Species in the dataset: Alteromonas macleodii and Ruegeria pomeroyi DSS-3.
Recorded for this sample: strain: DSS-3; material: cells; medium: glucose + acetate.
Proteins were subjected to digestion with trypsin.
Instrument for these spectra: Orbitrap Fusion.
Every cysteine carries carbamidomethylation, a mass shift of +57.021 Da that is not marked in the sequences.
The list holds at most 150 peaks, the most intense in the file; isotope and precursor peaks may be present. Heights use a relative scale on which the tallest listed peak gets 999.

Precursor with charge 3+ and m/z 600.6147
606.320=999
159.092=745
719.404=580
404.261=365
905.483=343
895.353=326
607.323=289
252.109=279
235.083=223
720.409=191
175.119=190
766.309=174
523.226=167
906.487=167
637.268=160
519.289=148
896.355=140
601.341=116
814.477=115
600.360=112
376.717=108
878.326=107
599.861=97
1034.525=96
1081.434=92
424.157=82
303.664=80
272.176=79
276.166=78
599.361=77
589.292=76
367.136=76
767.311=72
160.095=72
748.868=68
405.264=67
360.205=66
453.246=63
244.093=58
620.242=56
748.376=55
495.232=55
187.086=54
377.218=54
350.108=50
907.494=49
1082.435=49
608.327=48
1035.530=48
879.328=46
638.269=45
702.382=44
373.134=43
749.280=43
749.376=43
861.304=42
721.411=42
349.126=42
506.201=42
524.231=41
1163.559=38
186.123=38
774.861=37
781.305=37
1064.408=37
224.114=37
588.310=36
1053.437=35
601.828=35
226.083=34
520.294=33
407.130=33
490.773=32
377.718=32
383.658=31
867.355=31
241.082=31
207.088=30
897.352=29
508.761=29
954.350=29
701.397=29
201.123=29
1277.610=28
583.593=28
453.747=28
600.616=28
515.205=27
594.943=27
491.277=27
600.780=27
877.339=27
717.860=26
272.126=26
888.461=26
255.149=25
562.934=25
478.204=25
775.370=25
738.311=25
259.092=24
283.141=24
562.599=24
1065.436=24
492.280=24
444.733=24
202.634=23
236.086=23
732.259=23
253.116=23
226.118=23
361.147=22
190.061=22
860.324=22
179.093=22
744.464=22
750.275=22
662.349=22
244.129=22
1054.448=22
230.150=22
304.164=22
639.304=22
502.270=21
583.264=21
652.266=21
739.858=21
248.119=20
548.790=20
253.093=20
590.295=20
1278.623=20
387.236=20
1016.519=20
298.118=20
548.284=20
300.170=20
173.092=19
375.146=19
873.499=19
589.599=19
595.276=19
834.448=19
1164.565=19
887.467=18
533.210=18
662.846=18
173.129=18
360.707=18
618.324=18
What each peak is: 175.119 -> y1, 276.166 -> y2, 404.261 -> y3, 202.634 -> y3^2, 519.289 -> y4, 606.320 -> y5, 303.664 -> y5^2, 719.404 -> y6, 360.205 -> y6^2, 905.483 -> y7, 453.246 -> y7^2, 1034.525 -> y8, 1163.559 -> y9, 1277.610 -> y10, 639.304 -> y10^2, 774.861 -> y13^2, 562.599 -> y14^3, 252.109 -> b2, 367.136 -> b3, 424.157 -> b4, 523.226 -> b5, 637.268 -> b6, 766.309 -> b7, 383.658 -> b7^2, 895.353 -> b8, 1081.434 -> b9, 387.236 -> y3-NH3, 588.310 -> y5-H2O, 589.292 -> y5-NH3, 701.397 -> y6-H2O, 702.382 -> y6-NH3, 887.467 -> y7-H2O, 888.461 -> y7-NH3, 444.733 -> y7-NH3^2, 1016.519 -> y8-H2O, 508.761 -> y8-H2O^2, 235.083 -> b2-NH3, 349.126 -> b3-H2O, 350.108 -> b3-NH3, 407.130 -> b4-NH3, 506.201 -> b5-NH3, 620.242 -> b6-NH3, 749.280 -> b7-NH3, 375.146 -> b7-NH3^2, 877.339 -> b8-H2O, 878.326 -> b8-NH3, 1064.408 -> b9-NH3, 224.114 -> a2, 495.232 -> a5, 738.311 -> a7, 867.355 -> a8, 1053.437 -> a9, 594.943 -> prec-NH3^3, 600.616 -> prec^3, 173.129 -> int. IS-CO, 201.123 -> int. IS, 226.083 -> int. NE-H2O, 230.150 -> int. KT, 241.082 -> int. EE-H2O, 244.093 -> int. NE, 244.129 -> int. DK, 253.093 -> int. HD, 259.092 -> int. EE, 272.126 -> int. DGV, 272.176 -> int. WI-CO, 300.170 -> int. WI, 373.134 -> int. NEE, 159.092 -> Imm-W, 160.095 -> Imm-W isotope, 236.086 -> b2-NH3 isotope, 304.164 -> y5^2 isotope, 360.707 -> y6^2 isotope, 405.264 -> y3 isotope, 453.747 -> y7^2 isotope, 520.294 -> y4 isotope, 524.231 -> b5 isotope, 562.934 -> y14^3 isotope, 590.295 -> y5-NH3 isotope, 595.276 -> prec-NH3^3 isotope, 607.323 -> y5 isotope, 608.327 -> y5 2nd isotope, 638.269 -> b6 isotope, 720.409 -> y6 isotope, 721.411 -> y6 2nd isotope, 767.311 -> b7 isotope, 775.370 -> y13^2 isotope, 879.328 -> b8-NH3 isotope, 896.355 -> b8 isotope, 897.352 -> b8 2nd isotope, 906.487 -> y7 isotope, 907.494 -> y7 2nd isotope, 1035.530 -> y8 isotope, 1054.448 -> a9 isotope, 1082.435 -> b9 isotope, 1164.565 -> y9 isotope, 1278.623 -> y10 isotope
Top candidate: NHDGVNEEWISDKTR
Assignment confidence: firm
PTMs: none
Formula: C75H114N24O28
Calculated mass: 1798.8234 Da
Bond coverage: 14 of 14
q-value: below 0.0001
Protein: NADH-quinone oxidoreductase (nuoG, Q5LPS5)
Measured neutral mass: 1798.822 Da
Order taken from the database: none